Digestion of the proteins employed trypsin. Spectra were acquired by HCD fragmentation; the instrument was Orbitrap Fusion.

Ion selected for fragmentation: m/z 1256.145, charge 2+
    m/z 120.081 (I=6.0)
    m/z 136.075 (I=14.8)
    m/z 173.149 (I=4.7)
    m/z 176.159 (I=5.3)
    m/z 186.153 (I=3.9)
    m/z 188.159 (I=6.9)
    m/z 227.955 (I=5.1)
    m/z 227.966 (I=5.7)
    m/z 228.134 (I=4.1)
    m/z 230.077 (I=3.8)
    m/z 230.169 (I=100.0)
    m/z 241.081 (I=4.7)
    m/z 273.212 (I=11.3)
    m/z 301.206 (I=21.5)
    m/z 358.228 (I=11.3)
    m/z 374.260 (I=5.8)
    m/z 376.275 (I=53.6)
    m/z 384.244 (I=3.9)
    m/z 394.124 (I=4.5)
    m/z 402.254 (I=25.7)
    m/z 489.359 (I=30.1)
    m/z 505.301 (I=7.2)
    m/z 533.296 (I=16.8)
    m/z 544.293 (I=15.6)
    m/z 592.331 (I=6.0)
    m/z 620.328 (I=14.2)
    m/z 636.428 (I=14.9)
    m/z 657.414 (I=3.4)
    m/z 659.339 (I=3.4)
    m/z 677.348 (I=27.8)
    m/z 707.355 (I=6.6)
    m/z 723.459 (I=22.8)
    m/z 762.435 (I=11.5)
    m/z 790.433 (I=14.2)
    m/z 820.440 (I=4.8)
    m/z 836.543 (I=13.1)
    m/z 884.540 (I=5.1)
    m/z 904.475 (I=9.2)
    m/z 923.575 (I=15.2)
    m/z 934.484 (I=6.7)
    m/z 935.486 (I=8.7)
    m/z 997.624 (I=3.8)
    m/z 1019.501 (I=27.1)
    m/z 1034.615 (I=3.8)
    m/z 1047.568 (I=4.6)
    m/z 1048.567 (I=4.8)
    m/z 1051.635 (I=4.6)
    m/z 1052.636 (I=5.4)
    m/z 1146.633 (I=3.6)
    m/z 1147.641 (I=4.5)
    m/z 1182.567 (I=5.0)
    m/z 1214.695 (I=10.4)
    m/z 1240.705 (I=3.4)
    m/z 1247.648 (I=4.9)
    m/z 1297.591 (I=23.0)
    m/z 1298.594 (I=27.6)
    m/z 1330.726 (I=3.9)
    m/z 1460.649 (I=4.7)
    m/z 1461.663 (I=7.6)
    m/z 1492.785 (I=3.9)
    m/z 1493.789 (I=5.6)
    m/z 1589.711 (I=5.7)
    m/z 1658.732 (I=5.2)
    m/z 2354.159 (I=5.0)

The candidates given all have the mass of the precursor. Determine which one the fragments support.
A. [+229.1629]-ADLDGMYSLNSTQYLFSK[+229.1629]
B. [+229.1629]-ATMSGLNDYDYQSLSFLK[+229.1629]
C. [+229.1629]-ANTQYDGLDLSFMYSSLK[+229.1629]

Choose B, [+229.1629]-ATMSGLNDYDYQSLSFLK[+229.1629]. A count of matched b and y ions gives 4 for A, 20 for B and 4 for C.

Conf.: firm
Annotated peaks: 120.081 -> immonium F | 136.075 -> immonium Y | 228.134 -> internal LN | 230.077 -> internal ND | 230.169 -> intact tag | 273.212 -> a1 | 301.206 -> b1 | 374.260 -> a2 | 376.275 -> y1 | 384.244 -> b2-H2O | 394.124 -> internal DYD | 402.254 -> b2 | 489.359 -> y2 | 505.301 -> a3 | 533.296 -> b3 | 592.331 -> a4 | 620.328 -> b4 | 636.428 -> y3 | 659.339 -> b5-H2O | 677.348 -> b5 | 723.459 -> y4 | 762.435 -> a6 | 790.433 -> b6 | 836.543 -> y5 | 904.475 -> b7 | 923.575 -> y6 | 1019.501 -> b8 | 1034.615 -> y7-NH3 | 1051.635 -> y7 | 1052.636 -> y7 M+1 | 1182.567 -> b9 | 1214.695 -> y8 | 1297.591 -> b10 | 1298.594 -> b10 M+1 | 1460.649 -> b11 | 1461.663 -> b11 M+1 | 1492.785 -> y10 | 1493.789 -> y10 M+1 | 1658.732 -> b13-NH3